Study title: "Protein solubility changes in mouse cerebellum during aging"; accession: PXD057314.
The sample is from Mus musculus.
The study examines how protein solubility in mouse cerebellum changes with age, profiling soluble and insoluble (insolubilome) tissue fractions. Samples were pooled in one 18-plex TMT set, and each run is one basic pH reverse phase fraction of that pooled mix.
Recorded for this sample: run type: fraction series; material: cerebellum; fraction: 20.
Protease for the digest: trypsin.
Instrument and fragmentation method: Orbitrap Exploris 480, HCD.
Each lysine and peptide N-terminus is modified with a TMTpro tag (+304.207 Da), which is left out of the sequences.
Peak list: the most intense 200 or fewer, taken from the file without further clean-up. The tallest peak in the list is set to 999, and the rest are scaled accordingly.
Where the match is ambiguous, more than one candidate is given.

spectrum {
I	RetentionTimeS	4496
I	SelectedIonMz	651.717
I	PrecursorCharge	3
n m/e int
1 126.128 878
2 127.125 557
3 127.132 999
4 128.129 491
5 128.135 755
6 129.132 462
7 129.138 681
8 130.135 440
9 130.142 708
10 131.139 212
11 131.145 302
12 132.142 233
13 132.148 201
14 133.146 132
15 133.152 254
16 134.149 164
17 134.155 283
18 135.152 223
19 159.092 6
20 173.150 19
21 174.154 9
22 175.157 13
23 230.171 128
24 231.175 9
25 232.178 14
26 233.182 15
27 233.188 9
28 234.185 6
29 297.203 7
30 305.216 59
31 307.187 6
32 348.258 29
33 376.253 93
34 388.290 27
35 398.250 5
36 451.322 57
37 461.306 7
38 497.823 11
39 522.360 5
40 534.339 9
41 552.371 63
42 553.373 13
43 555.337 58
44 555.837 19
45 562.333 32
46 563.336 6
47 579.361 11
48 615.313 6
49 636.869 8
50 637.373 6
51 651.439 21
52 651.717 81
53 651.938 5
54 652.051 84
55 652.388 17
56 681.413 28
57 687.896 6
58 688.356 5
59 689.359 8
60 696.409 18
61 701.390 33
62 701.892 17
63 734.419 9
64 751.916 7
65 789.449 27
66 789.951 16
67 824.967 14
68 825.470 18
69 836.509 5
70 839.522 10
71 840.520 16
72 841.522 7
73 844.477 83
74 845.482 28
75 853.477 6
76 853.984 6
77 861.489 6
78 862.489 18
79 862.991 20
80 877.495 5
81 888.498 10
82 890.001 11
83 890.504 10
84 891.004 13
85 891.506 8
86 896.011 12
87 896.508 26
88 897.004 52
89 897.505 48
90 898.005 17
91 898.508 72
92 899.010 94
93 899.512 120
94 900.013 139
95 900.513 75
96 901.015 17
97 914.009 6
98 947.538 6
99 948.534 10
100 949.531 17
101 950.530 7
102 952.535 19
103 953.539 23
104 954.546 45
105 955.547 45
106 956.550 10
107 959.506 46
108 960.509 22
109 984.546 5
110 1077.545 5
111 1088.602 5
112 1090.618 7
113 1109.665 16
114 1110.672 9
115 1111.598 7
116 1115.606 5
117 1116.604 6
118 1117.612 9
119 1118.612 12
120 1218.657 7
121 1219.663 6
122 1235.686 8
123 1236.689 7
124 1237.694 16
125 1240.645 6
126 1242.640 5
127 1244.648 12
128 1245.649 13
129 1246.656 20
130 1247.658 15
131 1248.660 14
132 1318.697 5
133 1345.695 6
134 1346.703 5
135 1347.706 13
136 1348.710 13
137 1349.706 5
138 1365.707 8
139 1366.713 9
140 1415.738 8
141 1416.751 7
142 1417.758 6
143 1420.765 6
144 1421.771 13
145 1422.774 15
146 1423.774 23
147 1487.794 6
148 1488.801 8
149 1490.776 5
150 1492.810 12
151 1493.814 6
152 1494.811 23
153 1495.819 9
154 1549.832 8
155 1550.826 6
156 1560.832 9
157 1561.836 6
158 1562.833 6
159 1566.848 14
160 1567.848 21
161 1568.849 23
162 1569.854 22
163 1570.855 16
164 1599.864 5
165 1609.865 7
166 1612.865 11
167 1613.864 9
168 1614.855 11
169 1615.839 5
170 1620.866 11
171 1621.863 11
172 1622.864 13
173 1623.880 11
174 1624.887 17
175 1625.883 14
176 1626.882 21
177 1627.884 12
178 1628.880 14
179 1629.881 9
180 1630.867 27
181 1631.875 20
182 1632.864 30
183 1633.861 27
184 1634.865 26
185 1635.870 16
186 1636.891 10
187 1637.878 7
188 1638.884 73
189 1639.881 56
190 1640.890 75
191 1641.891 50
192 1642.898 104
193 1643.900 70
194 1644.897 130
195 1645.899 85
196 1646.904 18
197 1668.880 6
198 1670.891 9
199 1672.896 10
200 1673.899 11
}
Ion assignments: 451.32 (y1 +K), 552.37 (y2 +T), 681.41 (y3 +E), 844.48 (y4 +Y), 959.51 (y5 +D), 696.41 (y6++ +K), 789.45 (y7++ +W), 376.25 (b1 +A), 562.33 (b2 +W), 497.82 (b3++ +K), 1109.67 (b4 +D), 555.34 (b4++), 636.87 (b5++ +Y), 701.39 (b6++ +E), 751.92 (b7++ +T), 687.90 (y6-NH3++), 348.26 (a1), 534.34 (a2), 651.72 (precursor+++), 734.42 (int(WKD)), 159.09 (immonium W), 305.22 (intact tag), 126.13 (tag reporter), 127.13 (tag reporter), 127.13 (tag reporter), 128.13 (tag reporter), 128.14 (tag reporter), 129.13 (tag reporter), 129.14 (tag reporter), 130.14 (tag reporter), 130.14 (tag reporter), 131.14 (tag reporter), 131.15 (tag reporter), 132.14 (tag reporter), 132.15 (tag reporter), 133.15 (tag reporter), 133.15 (tag reporter), 134.15 (tag reporter), 134.16 (tag reporter), 135.15 (tag reporter), 553.37 (y2 isotope), 555.84 (b4++ isotope), 563.34 (b2 isotope), 637.37 (b5++ isotope), 652.05 (precursor+++ isotope), 652.39 (precursor+++ 2nd isotope), 701.89 (b6++ isotope), 789.95 (y7++ isotope), 845.48 (y4 isotope), 960.51 (y5 isotope), 1110.67 (b4 isotope)
Putative IDs: {"AWKDYETK": "99%"}
PTMs: only the fixed ones | Molecular formula: C72[13C]21H144N14[15N]6O24 | Share of listed intensity explained: 75% | Measured neutral mass: 1952.129 Da | Stretches of unproven order: none